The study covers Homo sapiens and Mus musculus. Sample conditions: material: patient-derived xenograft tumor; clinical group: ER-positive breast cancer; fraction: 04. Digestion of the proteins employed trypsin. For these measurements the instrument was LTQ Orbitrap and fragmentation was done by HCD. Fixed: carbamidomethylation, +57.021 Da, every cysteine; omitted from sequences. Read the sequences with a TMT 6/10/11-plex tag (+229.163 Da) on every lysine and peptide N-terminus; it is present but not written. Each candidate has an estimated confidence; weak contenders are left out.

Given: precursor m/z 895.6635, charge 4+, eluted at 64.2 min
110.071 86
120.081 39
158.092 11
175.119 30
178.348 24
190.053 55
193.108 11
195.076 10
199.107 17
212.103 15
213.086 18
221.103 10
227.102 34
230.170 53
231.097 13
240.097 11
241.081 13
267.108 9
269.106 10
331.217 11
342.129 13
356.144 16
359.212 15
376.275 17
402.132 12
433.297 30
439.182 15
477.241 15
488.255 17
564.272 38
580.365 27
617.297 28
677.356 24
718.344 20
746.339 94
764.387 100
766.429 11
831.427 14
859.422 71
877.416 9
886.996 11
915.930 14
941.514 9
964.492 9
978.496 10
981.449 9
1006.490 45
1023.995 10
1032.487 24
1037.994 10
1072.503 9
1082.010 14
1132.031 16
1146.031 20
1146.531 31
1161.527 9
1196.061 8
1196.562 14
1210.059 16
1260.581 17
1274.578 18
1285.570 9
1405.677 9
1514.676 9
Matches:
  EEEELFPESERPEMLSEQEHMSISGSSAR (prob. 99%)
Formula: C146[13C]4H236N39[15N]O57S2 | Mass error: -2.7 ppm | Share of listed intensity explained: 68% | Bond coverage: 17 of 28 | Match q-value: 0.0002 | Precursor neutral mass: 3578.625 Da | Stretches of unproven order: P7-E13, S16-E17, H20-M21, G25-A28
Fragment assignments:
110.071 86 immonium H
120.081 39 immonium F
158.092 11 y_1-17
175.119 30 y_1
178.348 24 unassigned
190.053 55 unassigned
193.108 11 unassigned
195.076 10 unassigned
199.107 17 int(PE-28)
212.103 15 unassigned
213.086 18 unassigned
221.103 10 unassigned
227.102 34 int(PE)
230.170 53 whole tag
231.097 13 unassigned
240.097 11 unassigned
241.081 13 unassigned
267.108 9 int(EH)
269.106 10 int(HM)
331.217 11 a_1
342.129 13 unassigned
356.144 16 unassigned
359.212 15 b_1
376.275 17 unassigned
402.132 12 unassigned
433.297 30 unassigned
439.182 15 unassigned
477.241 15 y_5
488.255 17 b_2
564.272 38 y_6
580.365 27 unassigned
617.297 28 b_3
677.356 24 y_7
718.344 20 a_4
746.339 94 b_4
764.387 100 y_8
766.429 11 unassigned
831.427 14 a_5
859.422 71 b_5
877.416 9 y_9-18
886.996 11 unassigned
915.930 14 b_13^2
941.514 9 unassigned
964.492 9 unassigned
978.496 10 a_6
981.449 9 b_14^2
1006.490 45 b_6
1023.995 10 unassigned
1032.487 24 y_10
1037.994 10 b_15^2
1072.503 9 b_16-18^2
1082.010 14 unassigned
1132.031 16 unassigned
1146.031 20 b_17^2
1146.531 31 b_17^2 13C
1161.527 9 y_11
1196.061 8 unassigned
1196.562 14 unassigned
1210.059 16 b_18^2
1260.581 17 unassigned
1274.578 18 b_19^2
1285.570 9 unassigned
1405.677 9 unassigned
1514.676 9 unassigned